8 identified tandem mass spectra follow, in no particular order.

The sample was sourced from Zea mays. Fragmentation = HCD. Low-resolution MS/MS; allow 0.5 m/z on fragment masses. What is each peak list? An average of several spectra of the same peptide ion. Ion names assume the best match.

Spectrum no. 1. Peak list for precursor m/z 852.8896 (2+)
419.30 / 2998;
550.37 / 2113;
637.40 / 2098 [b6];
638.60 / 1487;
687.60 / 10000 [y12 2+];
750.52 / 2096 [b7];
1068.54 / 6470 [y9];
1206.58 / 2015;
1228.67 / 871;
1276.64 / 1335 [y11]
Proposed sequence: ISMPAHLMFDGQDDK
Confidence in the match: probable
Competing matches: none found
Calculated mass: 1703.7647 Da
Stretches of unproven order: I1-M3, A5-H6, M8-K15

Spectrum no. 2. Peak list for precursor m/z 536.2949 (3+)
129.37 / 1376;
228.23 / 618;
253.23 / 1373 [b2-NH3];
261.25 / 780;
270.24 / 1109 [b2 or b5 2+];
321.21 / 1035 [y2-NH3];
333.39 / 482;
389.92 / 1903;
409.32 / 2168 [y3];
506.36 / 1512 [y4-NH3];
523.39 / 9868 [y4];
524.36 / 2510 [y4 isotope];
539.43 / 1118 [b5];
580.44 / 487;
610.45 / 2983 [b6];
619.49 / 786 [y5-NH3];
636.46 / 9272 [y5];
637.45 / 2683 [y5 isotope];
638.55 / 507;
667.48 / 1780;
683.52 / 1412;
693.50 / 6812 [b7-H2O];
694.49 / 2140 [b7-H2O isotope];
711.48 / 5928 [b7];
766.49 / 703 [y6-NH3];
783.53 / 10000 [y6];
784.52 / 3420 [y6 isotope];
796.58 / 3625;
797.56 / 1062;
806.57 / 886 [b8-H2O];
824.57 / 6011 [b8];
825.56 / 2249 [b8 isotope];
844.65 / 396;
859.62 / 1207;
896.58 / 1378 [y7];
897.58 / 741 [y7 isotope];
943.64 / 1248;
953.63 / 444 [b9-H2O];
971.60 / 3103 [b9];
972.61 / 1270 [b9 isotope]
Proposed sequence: IRPDGATLFLNAYR
Confidence in the match: secure
Competing matches: none found
Calculated mass: 1605.8627 Da
Stretches of unproven order: I1-G5, A12-R14

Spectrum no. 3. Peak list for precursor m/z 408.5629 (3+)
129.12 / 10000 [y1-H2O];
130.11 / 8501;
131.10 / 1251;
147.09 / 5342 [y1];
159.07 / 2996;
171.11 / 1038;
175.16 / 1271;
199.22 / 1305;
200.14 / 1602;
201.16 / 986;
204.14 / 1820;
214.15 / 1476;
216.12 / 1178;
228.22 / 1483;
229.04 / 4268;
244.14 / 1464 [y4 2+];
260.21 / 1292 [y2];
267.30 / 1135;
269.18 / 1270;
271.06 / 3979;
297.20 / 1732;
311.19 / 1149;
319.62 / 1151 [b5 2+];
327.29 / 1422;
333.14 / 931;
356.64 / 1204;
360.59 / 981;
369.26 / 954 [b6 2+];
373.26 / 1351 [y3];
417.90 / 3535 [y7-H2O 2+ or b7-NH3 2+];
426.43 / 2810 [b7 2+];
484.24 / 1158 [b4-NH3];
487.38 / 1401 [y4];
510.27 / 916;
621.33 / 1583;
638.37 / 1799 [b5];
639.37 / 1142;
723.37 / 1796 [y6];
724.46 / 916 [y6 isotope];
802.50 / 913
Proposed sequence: KNEEHVNLIK
Confidence in the match: secure
Competing matches: none found
Calculated mass: 1222.6670 Da
Stretches of unproven order: K1-E4

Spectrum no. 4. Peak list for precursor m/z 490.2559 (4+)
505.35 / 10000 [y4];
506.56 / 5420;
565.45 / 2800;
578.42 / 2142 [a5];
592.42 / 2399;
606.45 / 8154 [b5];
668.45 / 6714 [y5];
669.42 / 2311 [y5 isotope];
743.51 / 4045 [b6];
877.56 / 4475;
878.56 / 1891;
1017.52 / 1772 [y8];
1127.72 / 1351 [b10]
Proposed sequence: HILELHVVADYYDDKK
Confidence in the match: probable
Competing matches: none found
Calculated mass: 1956.9945 Da
Stretches of unproven order: H1-L5, A9-D10, D13-K16

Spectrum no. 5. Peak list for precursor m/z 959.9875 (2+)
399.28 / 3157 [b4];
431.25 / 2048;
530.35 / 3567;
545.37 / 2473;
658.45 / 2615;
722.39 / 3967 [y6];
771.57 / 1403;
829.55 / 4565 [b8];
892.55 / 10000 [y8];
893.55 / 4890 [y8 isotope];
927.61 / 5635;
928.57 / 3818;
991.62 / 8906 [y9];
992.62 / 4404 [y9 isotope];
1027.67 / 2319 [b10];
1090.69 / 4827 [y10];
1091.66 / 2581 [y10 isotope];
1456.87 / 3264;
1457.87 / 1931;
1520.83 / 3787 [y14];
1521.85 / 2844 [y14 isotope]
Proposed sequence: GELVSDDLVVGIIDEAM[Oxidation]K
Confidence in the match: probable
Competing matches: none found
Calculated mass: 1917.9605 Da
Stretches of unproven order: G1-V4, S5-L8, G11-I12, I13-K18

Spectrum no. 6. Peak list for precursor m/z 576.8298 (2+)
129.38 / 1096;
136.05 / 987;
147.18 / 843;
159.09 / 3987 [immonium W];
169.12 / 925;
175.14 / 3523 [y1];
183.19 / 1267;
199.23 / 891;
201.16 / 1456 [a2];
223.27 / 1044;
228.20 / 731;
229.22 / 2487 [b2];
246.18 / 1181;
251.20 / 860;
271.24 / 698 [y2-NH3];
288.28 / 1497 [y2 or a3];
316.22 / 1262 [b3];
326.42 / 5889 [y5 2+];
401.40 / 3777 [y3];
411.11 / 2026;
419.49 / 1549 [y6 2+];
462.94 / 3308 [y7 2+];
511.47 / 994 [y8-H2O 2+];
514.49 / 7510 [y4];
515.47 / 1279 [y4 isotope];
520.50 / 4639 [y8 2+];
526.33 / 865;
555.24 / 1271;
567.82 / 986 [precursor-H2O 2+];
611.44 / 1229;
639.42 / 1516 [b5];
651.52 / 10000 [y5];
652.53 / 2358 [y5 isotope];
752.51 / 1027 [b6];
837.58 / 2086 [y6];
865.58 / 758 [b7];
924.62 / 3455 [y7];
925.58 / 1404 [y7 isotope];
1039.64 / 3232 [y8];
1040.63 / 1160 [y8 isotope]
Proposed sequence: IDSWHIILR
Confidence in the match: secure
Competing matches: none found
Calculated mass: 1151.6451 Da
Stretches of unproven order: none

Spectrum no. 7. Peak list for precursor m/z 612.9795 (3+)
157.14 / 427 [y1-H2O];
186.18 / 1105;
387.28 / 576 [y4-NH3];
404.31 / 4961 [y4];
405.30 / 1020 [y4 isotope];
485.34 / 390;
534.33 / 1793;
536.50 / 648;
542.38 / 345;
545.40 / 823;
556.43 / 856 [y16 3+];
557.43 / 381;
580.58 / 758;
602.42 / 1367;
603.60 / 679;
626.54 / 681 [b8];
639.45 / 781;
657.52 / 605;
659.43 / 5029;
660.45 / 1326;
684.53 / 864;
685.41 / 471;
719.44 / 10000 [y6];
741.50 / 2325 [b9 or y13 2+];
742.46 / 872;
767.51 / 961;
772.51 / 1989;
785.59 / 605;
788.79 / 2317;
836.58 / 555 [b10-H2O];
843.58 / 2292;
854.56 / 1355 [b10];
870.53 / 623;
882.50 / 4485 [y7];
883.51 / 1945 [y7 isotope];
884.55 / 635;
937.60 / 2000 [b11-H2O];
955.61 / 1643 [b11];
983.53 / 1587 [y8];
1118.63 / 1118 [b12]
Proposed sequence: GLGAGKAADLTYWESAAR
Confidence in the match: probable
Competing matches: none found
Calculated mass: 1835.9166 Da
Stretches of unproven order: G1-L2, G3-A8, D9-L10, W13-E14, S15-R18

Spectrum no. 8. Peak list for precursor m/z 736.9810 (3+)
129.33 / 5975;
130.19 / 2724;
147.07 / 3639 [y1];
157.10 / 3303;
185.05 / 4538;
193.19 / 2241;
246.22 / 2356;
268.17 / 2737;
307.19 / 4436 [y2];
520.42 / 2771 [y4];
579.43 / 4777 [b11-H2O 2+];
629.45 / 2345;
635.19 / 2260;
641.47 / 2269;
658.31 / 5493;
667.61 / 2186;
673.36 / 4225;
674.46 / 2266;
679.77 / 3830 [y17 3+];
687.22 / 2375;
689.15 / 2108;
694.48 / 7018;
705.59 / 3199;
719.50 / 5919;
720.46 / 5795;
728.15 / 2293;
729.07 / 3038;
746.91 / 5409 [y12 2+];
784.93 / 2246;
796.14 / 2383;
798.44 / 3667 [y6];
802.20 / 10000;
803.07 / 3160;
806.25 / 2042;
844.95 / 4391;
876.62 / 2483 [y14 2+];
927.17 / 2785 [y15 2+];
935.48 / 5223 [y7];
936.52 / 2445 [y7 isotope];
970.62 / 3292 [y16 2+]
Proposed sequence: GDPSTMQSEQNVHYDNVC[Carbamidomethyl]K
Confidence in the match: secure
Competing matches: none found
Calculated mass: 2207.9212 Da
Stretches of unproven order: G1-D2, M6-Q7, S8-V12, Y14-D15, N16-V17